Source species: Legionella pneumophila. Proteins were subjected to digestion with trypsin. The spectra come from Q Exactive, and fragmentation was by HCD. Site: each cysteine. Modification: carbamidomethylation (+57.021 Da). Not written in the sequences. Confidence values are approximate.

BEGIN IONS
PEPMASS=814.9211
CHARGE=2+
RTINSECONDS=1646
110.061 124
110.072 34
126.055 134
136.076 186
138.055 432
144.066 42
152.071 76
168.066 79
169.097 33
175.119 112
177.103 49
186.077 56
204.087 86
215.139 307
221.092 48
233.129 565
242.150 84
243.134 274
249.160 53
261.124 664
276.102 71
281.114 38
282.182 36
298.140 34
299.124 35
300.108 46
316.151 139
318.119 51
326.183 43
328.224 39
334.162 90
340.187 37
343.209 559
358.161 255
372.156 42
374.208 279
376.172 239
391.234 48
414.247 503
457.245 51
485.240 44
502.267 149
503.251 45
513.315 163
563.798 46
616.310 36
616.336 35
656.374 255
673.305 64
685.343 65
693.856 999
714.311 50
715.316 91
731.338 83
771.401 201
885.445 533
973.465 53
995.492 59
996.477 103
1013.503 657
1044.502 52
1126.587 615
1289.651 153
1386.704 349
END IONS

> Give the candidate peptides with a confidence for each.
IEPYLQNDE(+14.02)VAPAR
Probability correct: 0.90

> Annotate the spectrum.
y1 +R 175.119 | y3 +PA 343.209 | y4 +A 414.247 | y5 +V 513.315 | y6 +E(+14.02) 656.374 | y7 +D 771.401 | y8 +N 885.445 | y9 +Q 1013.503 | y10 +L 1126.587 | y10 2+ 563.798 | y11 +Y 1289.651 | y12 +P 1386.704 | y12 2+ 693.856 | b2 +IE 243.134 | b3 +P 340.187 | b4 +Y 503.251 | b5 +L 616.336 | b8 +QND 973.465 | y3-NH3 326.183 | y9-H2O 995.492 | y9-NH3 996.477 | y12-NH3 2+ 685.343 | b4-H2O 485.240 | a2 215.139 | int(AP) 169.097 | int(PY-CO) 233.129 | int(LQ) 242.150 | int(PY) 261.124 | int(DE(+14.02)V) 358.161 | int(PYL) 374.208 | int(PYLQ) 502.267 | int(PYLQN) 616.310 | int(PYLQND) 731.338 | immonium Y 136.076

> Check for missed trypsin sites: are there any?
The peptide contains none.

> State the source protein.
Succinate dehydrogenase iron-sulfur subunit (JBJ86_08280, A0AAN5PJA6), residues 120 to 133; it is shared, with other genes numbering 2.